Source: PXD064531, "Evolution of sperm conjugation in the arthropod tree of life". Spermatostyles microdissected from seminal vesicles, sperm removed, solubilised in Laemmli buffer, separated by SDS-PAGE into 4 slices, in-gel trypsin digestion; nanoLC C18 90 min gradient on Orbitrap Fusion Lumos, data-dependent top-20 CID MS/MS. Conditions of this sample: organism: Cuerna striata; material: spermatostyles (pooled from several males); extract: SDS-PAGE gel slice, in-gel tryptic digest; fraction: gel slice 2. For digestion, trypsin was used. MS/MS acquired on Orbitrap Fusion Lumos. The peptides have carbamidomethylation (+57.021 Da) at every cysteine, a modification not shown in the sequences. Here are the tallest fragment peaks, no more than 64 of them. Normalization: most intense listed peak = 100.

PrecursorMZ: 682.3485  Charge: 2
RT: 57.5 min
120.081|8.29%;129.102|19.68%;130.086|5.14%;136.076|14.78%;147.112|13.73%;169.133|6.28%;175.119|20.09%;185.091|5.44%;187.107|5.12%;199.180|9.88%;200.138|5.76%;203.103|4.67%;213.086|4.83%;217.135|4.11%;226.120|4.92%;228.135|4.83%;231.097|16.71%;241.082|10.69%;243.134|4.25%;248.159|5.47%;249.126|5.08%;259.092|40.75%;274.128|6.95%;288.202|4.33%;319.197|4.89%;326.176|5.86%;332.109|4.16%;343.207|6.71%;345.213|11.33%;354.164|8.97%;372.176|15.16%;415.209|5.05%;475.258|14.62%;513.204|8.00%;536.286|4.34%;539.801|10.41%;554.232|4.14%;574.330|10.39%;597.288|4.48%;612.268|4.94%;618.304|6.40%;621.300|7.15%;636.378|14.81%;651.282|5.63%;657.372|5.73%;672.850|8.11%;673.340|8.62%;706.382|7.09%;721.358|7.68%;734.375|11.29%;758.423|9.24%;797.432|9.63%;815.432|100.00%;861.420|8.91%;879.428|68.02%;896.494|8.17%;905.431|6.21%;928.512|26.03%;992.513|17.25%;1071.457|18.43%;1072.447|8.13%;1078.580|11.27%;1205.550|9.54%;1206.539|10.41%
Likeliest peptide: EELIGTM(ox)VTQAR
How sure: very strong, 99%
Other contenders: none
PTMs: oxidation on M7; Precursor mass error: +0.8 ppm; Matched intensity: 50%; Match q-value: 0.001; Stretches of unproven order: G5-T6, T9-A11
Peaks accounted for: 815.432 -> y8-CH4SO, 879.428 -> y8, 259.092 -> b2, 928.512 -> y9-CH4SO, 175.119 -> y1, 992.513 -> y9, 231.097 -> a2, 372.176 -> b3, 475.258 -> y4, 241.082 -> b2-H2O, 574.330 -> y5, 354.164 -> b3-H2O, 861.420 -> y8-H2O, 673.340 -> prec-H2O^2, 721.358 -> y6